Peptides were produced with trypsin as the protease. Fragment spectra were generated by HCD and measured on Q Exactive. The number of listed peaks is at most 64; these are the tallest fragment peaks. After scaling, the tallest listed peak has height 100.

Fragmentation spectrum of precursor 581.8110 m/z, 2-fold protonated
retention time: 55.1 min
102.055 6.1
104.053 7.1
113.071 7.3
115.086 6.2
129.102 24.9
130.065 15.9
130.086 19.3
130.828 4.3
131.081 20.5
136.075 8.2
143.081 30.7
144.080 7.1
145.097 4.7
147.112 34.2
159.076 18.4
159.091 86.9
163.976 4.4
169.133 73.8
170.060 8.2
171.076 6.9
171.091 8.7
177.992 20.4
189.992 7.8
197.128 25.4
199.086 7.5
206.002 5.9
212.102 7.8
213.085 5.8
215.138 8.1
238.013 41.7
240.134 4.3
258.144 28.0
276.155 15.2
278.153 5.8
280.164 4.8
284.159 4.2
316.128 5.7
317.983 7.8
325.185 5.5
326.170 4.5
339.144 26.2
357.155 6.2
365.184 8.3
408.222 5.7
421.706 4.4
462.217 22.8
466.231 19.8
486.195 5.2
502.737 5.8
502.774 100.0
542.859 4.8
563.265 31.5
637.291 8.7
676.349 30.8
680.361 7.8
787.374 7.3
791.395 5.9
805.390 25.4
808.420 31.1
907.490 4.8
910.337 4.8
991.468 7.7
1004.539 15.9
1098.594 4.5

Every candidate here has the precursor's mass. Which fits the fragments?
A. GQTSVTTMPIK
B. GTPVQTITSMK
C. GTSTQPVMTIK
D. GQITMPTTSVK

B - GTPVQTITSMK. Number of matched b and y ions: 1 for A, 10 for B, 4 for C and 1 for D.

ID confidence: near certain
Fragment assignments: 104.053 imm(M) | 129.102 y1-H2O | 130.086 y1-NH3 | 131.081 a2 | 147.112 y1 | 159.076 b2 | 278.153 y2 | 325.185 int(PVQ) | 365.184 y3 | 466.231 y4 | 502.774 y9(2+) | 680.361 y6 | 791.395 y7-NH3 | 808.420 y7 | 907.490 y8 | 1004.539 y9